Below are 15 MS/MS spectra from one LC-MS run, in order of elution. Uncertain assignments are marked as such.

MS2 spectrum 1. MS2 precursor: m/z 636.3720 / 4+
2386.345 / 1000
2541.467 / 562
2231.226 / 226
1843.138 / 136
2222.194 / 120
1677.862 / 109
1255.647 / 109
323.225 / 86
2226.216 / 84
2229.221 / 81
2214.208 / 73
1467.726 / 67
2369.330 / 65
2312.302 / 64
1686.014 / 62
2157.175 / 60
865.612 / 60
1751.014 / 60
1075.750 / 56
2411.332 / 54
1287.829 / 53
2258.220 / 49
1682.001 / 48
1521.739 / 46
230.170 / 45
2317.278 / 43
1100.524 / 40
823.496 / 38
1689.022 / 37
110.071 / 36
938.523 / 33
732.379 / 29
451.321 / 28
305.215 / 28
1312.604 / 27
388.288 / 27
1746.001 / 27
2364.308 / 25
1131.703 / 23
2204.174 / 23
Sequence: K(tmtpro)K(tmtpro)PLPDTSEDRDTK(tmtpro) (confidence 45%); alternatively (tmtpro)-KK(tmtpro)PLPDTSEDRDTK(tmtpro) (confidence 45%)
Observed mass: 2541.459 Da
Fragment matches, assuming the first:
- y1, 451.321
- y4, 823.496
- y5, 938.523
- y8, 1255.647
- y10, 1467.726
- y12, 1677.862
- b2, 865.612
- b4, 1075.750
- b6, 1287.829
- cleaved tag, 305.215

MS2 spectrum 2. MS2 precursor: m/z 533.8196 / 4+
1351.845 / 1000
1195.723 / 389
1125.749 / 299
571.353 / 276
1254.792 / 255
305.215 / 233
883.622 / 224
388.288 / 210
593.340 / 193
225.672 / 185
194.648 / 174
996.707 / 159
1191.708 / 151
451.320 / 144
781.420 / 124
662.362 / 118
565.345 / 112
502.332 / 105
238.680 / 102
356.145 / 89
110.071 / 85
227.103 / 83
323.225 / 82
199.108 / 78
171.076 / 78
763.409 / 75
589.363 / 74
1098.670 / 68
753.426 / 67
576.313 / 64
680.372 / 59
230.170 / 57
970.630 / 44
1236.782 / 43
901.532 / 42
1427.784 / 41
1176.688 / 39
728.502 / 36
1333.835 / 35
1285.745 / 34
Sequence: (tmtpro)-KC(cam)STPEEIK(tmtpro)K(tmtpro) (confidence 95%)
Mods: a TMTpro tag on the N-terminus, carbamidomethylation on C2, a TMTpro tag on K9 and a TMTpro tag on K10
Intensity explained: 61%
Bond coverage: 8 of 9
Observed mass: 2131.249 Da
Fragment matches:
- y1, 451.320
- y2, 883.622
- y3, 996.707
- y4, 1125.749
- y5, 1254.792
- y6, 1351.845
- b2, 593.340
- b3, 680.372
- b4, 781.420
- y5-H2O, 1236.782
- y6-H2O, 1333.835
- b2-NH3, 576.313
- b3-H2O, 662.362
- b4-H2O, 763.409
- a2, 565.345
- a4, 753.426
- TP internal, 199.108
- PE internal, 227.103
- PEE internal, 356.145
- PEEIK(tmtpro) internal, 901.532
- cleaved tag, 305.215

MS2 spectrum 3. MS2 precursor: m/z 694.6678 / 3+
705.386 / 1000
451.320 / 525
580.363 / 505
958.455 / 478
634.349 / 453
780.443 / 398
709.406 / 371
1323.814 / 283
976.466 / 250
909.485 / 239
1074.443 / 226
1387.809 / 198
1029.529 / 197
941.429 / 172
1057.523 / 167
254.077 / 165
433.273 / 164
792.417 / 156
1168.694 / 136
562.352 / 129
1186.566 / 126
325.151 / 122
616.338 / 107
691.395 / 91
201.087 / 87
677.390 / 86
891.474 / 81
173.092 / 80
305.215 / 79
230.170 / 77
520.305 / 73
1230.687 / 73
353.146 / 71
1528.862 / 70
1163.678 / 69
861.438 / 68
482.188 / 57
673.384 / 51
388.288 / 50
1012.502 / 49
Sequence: (tmtpro)-QSNASS(ph)DVEAEEK(tmtpro) (confidence 95%)
Mods: a TMTpro tag on the N-terminus, phosphorylation on S6 and a TMTpro tag on K13
Intensity explained: 66%
Bond coverage: 11 of 12
Taxon: Rattus norvegicus
Observed mass: 2080.982 Da
Fragment matches:
- y1, 451.320
- y2, 580.363
- y3, 709.406
- y4, 780.443
- y5, 909.485
- b1, 433.273
- b2, 520.305
- b3, 634.349
- b4, 705.386
- b5, 792.417
- b7, 1074.443
- y2-H2O, 562.352
- y3-H2O, 691.395
- y5-H2O, 891.474
- b3-H2O, 616.338
- b6-H3PO4, 861.438
- b7-H3PO4, 976.466
- a4, 677.390
- EA-CO internal, 173.092
- EA internal, 201.087
- cleaved tag, 305.215

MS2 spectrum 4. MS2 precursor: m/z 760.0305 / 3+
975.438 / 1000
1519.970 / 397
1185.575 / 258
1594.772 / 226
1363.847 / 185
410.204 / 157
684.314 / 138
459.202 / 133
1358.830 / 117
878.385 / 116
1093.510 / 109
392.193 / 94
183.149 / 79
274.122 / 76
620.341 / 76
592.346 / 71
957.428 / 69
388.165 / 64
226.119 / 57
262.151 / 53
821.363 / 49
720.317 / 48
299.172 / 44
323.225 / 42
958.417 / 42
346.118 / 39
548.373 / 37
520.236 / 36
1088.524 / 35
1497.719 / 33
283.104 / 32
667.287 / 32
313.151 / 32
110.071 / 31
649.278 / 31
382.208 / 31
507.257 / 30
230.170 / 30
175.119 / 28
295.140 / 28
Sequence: LC(cam)NAPQPPSQPLPGTAEEESR (confidence 99%)
Mods: carbamidomethylation on C2
Intensity explained: 72%
Bond coverage: 15 of 20
Taxon: Rattus norvegicus
Observed mass: 2277.070 Da
Fragment matches:
- y1, 175.119
- y2, 262.151
- y4, 520.236
- y5, 649.278
- y6, 720.317
- y7, 821.363
- y8, 878.385
- y9, 975.438
- y10, 1088.524
- y11, 1185.575
- y14, 1497.719
- y15, 1594.772
- b2, 274.122
- b3, 388.165
- b4, 459.202
- b6, 684.314
- b10, 1093.510
- y9-H2O, 957.428
- y9-NH3, 958.417
- b6-NH3, 667.287
- PQ internal, 226.119
- PSQ-H2O internal, 295.140
- PSQ internal, 313.151
- C(cam)NA internal, 346.118
- QPPS internal, 410.204
- PQPPS internal, 507.257
- PPSQPL internal, 620.341

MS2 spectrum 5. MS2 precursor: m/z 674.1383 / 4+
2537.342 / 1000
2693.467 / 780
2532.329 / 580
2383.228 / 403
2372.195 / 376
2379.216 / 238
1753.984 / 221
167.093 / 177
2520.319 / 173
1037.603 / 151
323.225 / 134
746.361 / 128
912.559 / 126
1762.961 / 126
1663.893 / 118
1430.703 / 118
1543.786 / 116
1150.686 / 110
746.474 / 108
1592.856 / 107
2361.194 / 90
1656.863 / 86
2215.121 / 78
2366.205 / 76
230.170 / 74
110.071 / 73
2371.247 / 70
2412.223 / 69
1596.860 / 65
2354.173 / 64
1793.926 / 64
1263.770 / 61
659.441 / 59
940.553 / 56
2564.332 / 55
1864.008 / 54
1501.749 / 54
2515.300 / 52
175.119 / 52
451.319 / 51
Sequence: (tmtpro)-LIQSH(cam)PESAEDLK(tmtpro)EK(tmtpro) (confidence 40%)
Observed mass: 2692.524 Da
Fragment matches:
- y1, 451.319
- y10, 1753.984
- b3, 659.441
- b4, 746.474
- b5, 940.553
- b6, 1037.603
- a5, 912.559
- H immonium, 110.071

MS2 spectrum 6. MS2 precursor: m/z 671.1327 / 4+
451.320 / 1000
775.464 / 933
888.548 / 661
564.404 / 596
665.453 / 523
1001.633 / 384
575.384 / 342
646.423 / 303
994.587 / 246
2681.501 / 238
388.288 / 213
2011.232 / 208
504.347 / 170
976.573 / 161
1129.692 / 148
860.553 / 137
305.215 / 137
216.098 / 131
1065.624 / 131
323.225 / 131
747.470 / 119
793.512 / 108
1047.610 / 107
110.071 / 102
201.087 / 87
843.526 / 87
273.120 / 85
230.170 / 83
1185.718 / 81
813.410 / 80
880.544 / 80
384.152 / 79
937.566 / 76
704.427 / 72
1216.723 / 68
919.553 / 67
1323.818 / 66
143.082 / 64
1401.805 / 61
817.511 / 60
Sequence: K(tmtpro)AAAELLQSQGSQAGGSQTLK(tmtpro) (confidence 99%)
Mods: a TMTpro tag on K1 and a TMTpro tag on K21
Intensity explained: 85%
Bond coverage: 17 of 20
Taxon: Rattus norvegicus
Observed mass: 2680.502 Da
Fragment matches:
- y1, 451.320
- y2, 564.404
- y3, 665.453
- y4, 793.512
- y5, 880.544
- y6, 937.566
- y7, 994.587
- y8, 1065.624
- b2, 504.347
- b3, 575.384
- b4, 646.423
- b5, 775.464
- b6, 888.548
- b7, 1001.633
- b8, 1129.692
- b9, 1216.723
- b11, 1401.805
- y6-H2O, 919.553
- y7-H2O, 976.573
- y8-H2O, 1047.610
- a5, 747.470
- a6, 860.553
- prec, 2681.501
- AA internal, 143.082
- AE internal, 201.087
- QS internal, 216.098
- SQG internal, 273.120
- cleaved tag, 305.215

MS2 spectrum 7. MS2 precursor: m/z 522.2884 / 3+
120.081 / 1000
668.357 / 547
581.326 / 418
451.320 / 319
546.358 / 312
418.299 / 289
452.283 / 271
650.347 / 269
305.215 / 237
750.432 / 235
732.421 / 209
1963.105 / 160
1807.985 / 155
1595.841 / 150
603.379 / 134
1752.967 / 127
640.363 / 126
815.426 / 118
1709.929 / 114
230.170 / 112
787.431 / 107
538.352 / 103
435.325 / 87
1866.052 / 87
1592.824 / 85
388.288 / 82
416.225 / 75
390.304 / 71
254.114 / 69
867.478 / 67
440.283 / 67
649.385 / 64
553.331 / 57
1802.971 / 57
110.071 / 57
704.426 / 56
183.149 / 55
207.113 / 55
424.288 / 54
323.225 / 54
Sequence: (tmtpro)-FESFET(-h2o)SK(tmtpro) (confidence 85%); alternatively (tmtpro)-FESFE(-h2o)TSK(tmtpro) (confidence 5%)
Mods: a TMTpro tag on the N-terminus, dehydration on T6 and a TMTpro tag on K8
Intensity explained: 63%
Bond coverage: 6 of 7
Taxon: Rattus norvegicus
Observed mass: 1563.843 Da
Fragment matches, assuming the first:
- y1, 451.320
- y2, 538.352
- y4, 750.432
- b1, 452.283
- b2, 581.326
- b3, 668.357
- b4, 815.426
- y3-H2O, 603.379
- y4-H2O, 732.421
- b3-H2O, 650.347
- a1, 424.288
- a2, 553.331
- a3, 640.363
- a4, 787.431
- F immonium, 120.081
- cleaved tag, 305.215

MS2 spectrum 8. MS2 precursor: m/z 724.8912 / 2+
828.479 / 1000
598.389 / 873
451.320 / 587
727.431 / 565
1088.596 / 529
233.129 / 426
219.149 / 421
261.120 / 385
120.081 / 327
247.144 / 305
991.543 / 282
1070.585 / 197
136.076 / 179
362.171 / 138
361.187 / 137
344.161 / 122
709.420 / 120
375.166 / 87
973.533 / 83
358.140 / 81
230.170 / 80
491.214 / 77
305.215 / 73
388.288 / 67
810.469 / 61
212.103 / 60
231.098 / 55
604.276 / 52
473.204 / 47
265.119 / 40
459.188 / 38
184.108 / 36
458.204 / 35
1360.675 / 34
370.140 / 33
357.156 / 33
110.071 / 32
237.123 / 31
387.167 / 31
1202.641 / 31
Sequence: VFNPYTEFK(tmtpro) (confidence 99%)
Mods: a TMTpro tag on K9
Intensity explained: 83%
Bond coverage: 7 of 8
Taxon: Rattus norvegicus
Observed mass: 1447.768 Da
Fragment matches:
- y1, 451.320
- y2, 598.389
- y3, 727.431
- y4, 828.479
- y5, 991.543
- y6, 1088.596
- y7, 1202.641
- b2, 247.144
- b3, 361.187
- y3-H2O, 709.420
- y4-H2O, 810.469
- y5-H2O, 973.533
- y6-H2O, 1070.585
- b3-NH3, 344.161
- b5-NH3, 604.276
- a2, 219.149
- NP-CO internal, 184.108
- NP internal, 212.103
- TE internal, 231.098
- YT-CO internal, 237.123
- YT internal, 265.119
- PYT internal, 362.171
- NPY internal, 375.166
- PYTE internal, 491.214
- F immonium, 120.081
- Y immonium, 136.076
- cleaved tag, 305.215

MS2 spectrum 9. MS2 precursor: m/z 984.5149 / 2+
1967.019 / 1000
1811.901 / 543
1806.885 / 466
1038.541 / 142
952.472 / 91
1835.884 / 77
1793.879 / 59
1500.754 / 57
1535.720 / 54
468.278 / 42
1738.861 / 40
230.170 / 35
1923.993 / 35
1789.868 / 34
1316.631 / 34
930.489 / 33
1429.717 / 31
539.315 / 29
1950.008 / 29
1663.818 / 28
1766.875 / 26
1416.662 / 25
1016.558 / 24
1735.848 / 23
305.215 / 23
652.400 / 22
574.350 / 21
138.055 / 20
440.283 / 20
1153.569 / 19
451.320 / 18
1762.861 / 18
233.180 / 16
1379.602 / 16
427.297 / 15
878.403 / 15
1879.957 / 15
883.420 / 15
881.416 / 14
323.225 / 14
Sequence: (tmtpro)-YALYDATYETK(tmtpro) + a sodium ion in place of a proton (+21.982 Da) (site open) (confidence 40%)
Observed mass: 1967.015 Da
Fragment matches:
- y1, 451.320
- y6, 1038.541
- y7, 1153.569
- y8, 1316.631
- y9, 1429.717
- y10, 1500.754
- b1, 468.278
- b2, 539.315
- b3, 652.400
- b5, 930.489
- b9, 1416.662
- a1, 440.283
- cleaved tag, 305.215

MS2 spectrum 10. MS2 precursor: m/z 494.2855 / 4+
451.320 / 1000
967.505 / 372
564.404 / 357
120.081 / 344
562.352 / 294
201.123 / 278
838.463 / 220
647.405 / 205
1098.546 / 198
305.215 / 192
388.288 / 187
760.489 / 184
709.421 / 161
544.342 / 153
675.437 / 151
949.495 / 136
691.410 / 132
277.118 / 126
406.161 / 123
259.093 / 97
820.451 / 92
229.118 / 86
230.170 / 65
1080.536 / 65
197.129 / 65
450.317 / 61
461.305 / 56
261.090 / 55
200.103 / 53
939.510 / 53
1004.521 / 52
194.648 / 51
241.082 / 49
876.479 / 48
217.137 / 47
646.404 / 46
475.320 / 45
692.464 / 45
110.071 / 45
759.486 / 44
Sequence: EK(tmtpro)FEEMIAQIK(tmtpro) (confidence 99%)
Mods: a TMTpro tag on K2 and a TMTpro tag on K11
Intensity explained: 74%
Bond coverage: 8 of 10
Taxon: Rattus norvegicus
Observed mass: 1973.113 Da
Fragment matches:
- y1, 451.320
- y2, 564.404
- y3, 692.464
- b2, 562.352
- b3, 709.421
- b4, 838.463
- b5, 967.505
- b6, 1098.546
- y3-NH3, 675.437
- b2-H2O, 544.342
- b3-H2O, 691.410
- b4-H2O, 820.451
- b5-H2O, 949.495
- b6-H2O, 1080.536
- a5, 939.510
- AQ internal, 200.103
- EE-H2O internal, 241.082
- EE internal, 259.093
- EM internal, 261.090
- FE internal, 277.118
- FEE internal, 406.161
- F immonium, 120.081
- cleaved tag, 305.215

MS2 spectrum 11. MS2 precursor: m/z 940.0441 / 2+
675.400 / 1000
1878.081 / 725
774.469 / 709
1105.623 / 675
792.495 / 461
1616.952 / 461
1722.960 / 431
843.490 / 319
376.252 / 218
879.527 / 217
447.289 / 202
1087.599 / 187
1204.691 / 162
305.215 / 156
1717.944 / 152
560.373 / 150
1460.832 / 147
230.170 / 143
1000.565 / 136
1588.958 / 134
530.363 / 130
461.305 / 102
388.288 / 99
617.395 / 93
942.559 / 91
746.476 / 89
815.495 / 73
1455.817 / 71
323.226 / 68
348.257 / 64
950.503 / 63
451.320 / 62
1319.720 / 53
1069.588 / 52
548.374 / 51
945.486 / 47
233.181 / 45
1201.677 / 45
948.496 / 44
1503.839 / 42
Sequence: (tmtpro)-AALDVPESPK(tmtpro)PF (confidence 99%)
Mods: a TMTpro tag on the N-terminus and a TMTpro tag on K10
Intensity explained: 70%
Bond coverage: 8 of 11
Observed mass: 1878.074 Da
Specificity: one end was not made by the enzyme
Fragment matches:
- y4, 792.495
- y5, 879.527
- y7, 1105.623
- y8, 1204.691
- y9, 1319.720
- y11, 1503.839
- b1, 376.252
- b2, 447.289
- b3, 560.373
- b4, 675.400
- b5, 774.469
- b7, 1000.565
- b8, 1087.599
- b10, 1616.952
- b8-H2O, 1069.588
- a1, 348.257
- a5, 746.476
- a10, 1588.958
- PK(tmtpro) internal, 530.363
- SPK(tmtpro) internal, 617.395
- PESPK(tmtpro) internal, 843.490
- cleaved tag, 305.215

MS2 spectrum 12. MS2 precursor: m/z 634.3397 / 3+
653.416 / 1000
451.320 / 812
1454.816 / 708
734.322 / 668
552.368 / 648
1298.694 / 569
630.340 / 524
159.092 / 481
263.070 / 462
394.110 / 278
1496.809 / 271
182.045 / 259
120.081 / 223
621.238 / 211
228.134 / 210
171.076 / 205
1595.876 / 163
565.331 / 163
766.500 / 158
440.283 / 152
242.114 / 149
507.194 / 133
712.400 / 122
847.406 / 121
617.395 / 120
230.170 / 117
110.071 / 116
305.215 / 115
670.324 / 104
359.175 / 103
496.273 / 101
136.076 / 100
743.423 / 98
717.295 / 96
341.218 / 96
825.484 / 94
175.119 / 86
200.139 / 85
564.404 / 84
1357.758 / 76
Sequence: DM(ox)MLNIINSSITTK(tmtpro) (confidence 95%)
Mods: oxidation on M2 and a TMTpro tag on K14
Intensity explained: 52%
Bond coverage: 10 of 13
Taxon: Rattus norvegicus
Observed mass: 1899.997 Da
Fragment matches:
- y1, 451.320
- y2, 552.368
- y3, 653.416
- y4, 766.500
- b2, 263.070
- b3, 394.110
- b4, 507.194
- b5, 621.238
- b6, 734.322
- b7, 847.406
- b6-CH4SO, 670.324
- b6-NH3, 717.295
- LN-CO internal, 200.139
- LN internal, 228.134
- LNI internal, 341.218
- MLN internal, 359.175
- cleaved tag, 305.215

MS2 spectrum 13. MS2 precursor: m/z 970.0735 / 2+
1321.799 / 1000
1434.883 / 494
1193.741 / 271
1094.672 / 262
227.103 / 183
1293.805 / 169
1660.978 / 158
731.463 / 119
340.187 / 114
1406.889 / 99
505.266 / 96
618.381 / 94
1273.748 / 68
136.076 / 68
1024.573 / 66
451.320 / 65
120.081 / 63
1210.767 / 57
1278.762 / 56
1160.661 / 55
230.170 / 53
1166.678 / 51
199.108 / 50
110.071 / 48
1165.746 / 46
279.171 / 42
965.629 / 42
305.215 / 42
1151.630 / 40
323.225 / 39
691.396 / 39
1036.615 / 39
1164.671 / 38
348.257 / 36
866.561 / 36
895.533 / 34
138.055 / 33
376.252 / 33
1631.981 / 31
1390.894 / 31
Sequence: (tmtpro)-EK(tmtpro)VEVQLPELF (confidence 99%)
Mods: a TMTpro tag on the N-terminus and a TMTpro tag on K2
Intensity explained: 73%
Bond coverage: 7 of 10
Taxon: Rattus norvegicus
Observed mass: 1938.132 Da
Specificity: one end was not made by the enzyme
Fragment matches:
- y2, 279.171
- y4, 505.266
- b2, 866.561
- b3, 965.629
- b4, 1094.672
- b5, 1193.741
- b6, 1321.799
- b7, 1434.883
- b9, 1660.978
- a5, 1165.746
- a6, 1293.805
- a7, 1406.889
- PE-CO internal, 199.108
- PE internal, 227.103
- LPE internal, 340.187
- F immonium, 120.081
- cleaved tag, 305.215

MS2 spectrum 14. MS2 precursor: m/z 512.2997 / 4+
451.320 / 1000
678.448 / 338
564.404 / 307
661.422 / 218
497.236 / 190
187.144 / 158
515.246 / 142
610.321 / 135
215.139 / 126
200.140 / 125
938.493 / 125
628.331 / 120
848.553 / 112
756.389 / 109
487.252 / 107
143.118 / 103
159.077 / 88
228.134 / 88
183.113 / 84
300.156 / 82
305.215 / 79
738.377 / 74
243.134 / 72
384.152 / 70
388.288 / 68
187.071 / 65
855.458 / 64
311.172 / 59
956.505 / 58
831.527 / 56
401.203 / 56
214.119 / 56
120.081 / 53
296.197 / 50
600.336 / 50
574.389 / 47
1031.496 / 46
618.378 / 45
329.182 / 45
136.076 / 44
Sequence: TGEGGLLQVTLEGINLK(tmtpro) (confidence 99%)
Mods: a TMTpro tag on K17
Intensity explained: 88%
Bond coverage: 10 of 16
Taxon: Rattus norvegicus
Observed mass: 2045.170 Da
Fragment matches:
- y1, 451.320
- y2, 564.404
- y3, 678.448
- y5, 848.553
- b2, 159.077
- b6, 515.246
- b7, 628.331
- b8, 756.389
- b9, 855.458
- b10, 956.505
- y3-NH3, 661.422
- y5-NH3, 831.527
- b5-H2O, 384.152
- b6-H2O, 497.236
- b7-H2O, 610.321
- b8-H2O, 738.377
- b10-H2O, 938.493
- a6, 487.252
- a7, 600.336
- GE internal, 187.071
- TL-CO internal, 187.144
- QV-CO internal, 200.140
- TL internal, 215.139
- QV internal, 228.134
- LE internal, 243.134
- LEG internal, 300.156
- QVT-H2O internal, 311.172
- QVT internal, 329.182
- TLEG internal, 401.203
- cleaved tag, 305.215

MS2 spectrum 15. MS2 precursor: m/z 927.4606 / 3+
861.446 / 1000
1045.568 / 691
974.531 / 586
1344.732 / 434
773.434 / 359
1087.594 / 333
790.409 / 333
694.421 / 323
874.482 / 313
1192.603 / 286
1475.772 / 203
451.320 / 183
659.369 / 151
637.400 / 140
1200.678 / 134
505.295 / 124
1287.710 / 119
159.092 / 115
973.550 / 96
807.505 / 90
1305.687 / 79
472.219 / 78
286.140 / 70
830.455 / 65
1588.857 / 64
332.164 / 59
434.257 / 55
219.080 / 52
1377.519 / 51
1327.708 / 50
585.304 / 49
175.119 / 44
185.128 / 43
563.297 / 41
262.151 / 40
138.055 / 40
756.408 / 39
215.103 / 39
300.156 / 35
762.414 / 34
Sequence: DVAWLGDC(cam)DQGC(cam)LALADLLGWK(tmtpro) (confidence 90%)
Mods: carbamidomethylation on C8, carbamidomethylation on C12 and a TMTpro tag on K22
Intensity explained: 17%
Bond coverage: 9 of 21
Taxon: Rattus norvegicus
Observed mass: 2779.360 Da
Fragment matches:
- y1, 451.320
- y2, 637.400
- y3, 694.421
- y4, 807.505
- b2, 215.103
- b3, 286.140
- b4, 472.219
- b5, 585.304
- b12, 1377.519
- LAD internal, 300.156
- W immonium, 159.092

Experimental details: The sample comes from Rattus norvegicus. Digestion protease: trypsin. The instrument was Q Exactive HF.